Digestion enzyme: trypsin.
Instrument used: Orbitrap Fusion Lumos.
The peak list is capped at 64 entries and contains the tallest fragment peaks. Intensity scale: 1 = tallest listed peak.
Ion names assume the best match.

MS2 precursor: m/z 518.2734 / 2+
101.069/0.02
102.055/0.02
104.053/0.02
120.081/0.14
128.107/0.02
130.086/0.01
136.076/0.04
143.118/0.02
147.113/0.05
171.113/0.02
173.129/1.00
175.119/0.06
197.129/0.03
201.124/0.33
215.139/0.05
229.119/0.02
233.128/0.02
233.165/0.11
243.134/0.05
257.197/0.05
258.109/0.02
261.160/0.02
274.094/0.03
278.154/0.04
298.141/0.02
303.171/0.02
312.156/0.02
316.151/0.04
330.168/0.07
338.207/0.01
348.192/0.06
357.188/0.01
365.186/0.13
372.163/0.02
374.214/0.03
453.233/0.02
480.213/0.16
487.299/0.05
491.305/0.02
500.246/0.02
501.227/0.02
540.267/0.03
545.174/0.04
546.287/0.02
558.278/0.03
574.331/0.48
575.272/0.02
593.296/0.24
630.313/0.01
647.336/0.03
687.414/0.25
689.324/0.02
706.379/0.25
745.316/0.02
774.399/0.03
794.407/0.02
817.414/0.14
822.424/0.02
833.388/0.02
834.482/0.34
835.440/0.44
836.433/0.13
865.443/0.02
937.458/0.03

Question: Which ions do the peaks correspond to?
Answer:
- 147.113: y1
- 278.154: y2
- 365.186: y3
- 480.213: y4
- 593.296: y5
- 706.379: y6
- 201.124: b2
- 330.168: b3
- 130.086: y1-NH3
- 817.414: y7-H2O
- 312.156: b3-H2O
- 173.129: a2
- 215.139: int LE-CO
- 229.119: int LD
- 243.134: int LE
- 298.141: int LDS-H2O
- 316.151: int LDS
- 102.055: E immonium
- 104.053: M immonium

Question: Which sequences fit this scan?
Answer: SLEILDSMK (very high)

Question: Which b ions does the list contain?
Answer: b2 and b3.

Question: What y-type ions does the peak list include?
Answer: y1, y2, y3, y4, y5 and y6.

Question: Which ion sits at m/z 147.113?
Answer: You are looking at y1 at m/z 147.113, which corresponds to the last residue (K), charge 1+.